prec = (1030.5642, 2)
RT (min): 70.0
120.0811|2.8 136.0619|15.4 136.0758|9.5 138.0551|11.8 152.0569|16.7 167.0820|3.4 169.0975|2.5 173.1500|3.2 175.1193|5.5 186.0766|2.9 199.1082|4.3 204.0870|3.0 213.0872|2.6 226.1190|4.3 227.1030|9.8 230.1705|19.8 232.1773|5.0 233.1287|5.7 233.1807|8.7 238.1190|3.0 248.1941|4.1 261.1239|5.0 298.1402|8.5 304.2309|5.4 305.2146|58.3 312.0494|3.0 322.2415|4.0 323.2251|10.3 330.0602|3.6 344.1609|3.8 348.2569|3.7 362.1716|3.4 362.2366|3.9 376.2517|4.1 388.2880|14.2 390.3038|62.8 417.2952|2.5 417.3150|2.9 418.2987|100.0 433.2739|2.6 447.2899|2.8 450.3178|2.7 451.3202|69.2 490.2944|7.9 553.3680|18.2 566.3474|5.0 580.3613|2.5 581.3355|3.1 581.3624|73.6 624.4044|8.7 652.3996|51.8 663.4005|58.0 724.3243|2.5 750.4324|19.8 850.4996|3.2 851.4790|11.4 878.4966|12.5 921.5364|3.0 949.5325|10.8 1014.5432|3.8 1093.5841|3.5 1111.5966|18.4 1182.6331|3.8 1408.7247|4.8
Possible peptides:
1. [+304.2071]-IYAPEAPYTSPDK[+304.2071], probability 0.99
PTMs: a TMTpro tag on the N-terminus and a TMTpro tag on K13 | Monoisotopic mass: 2059.1123 Da | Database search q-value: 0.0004 | Protein's organism: Mus musculus | Observed mass: 2059.114 Da | Order taken from the database: P4-E5
Ion assignments:
y1+: 451.3202
y2+: 566.3474
y3+: 663.4005
y4+: 750.4324
y5+: 851.4790
y6+: 1014.5432
y7+: 1111.5966
y8+: 1182.6331
y10+: 1408.7247
b1+: 418.2987
b2+: 581.3624
b3+: 652.3996
b5+: 878.4966
b6+: 949.5325
y7-H2O+: 1093.5841
a1+: 390.3038
a2+: 553.3680
a3+: 624.4044
a5+: 850.4996
a6+: 921.5364
int. AP: 169.0975
int. PE-CO: 199.1082
int. PD: 213.0872
int. PE: 227.1030
int. PY-CO: 233.1287
int. PY: 261.1239
int. APE: 298.1402
int. PYT-H2O: 344.1609
int. PYT: 362.1716
imm(Y): 136.0758
whole tag: 305.2146

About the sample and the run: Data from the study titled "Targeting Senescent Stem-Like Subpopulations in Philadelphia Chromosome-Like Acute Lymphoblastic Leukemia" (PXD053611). Organism: Mus musculus. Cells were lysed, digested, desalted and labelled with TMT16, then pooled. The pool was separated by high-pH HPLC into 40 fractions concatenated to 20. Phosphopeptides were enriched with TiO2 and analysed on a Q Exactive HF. The sample: run type: fraction series; material: leukemia cells from xenograft; health: CRLF2-rearranged Ph-like B-cell acute lymphoblastic leukemia; treatment: ruxolitinib in vivo; extract: TiO2 phosphopeptide enrichment; mixed channels: ruxolitinib 0, 3, 7, 28, 56 days in two xenograft models; fraction: 11. The digestion used trypsin. Fragmentation by HCD; spectra measured on Q Exactive HF.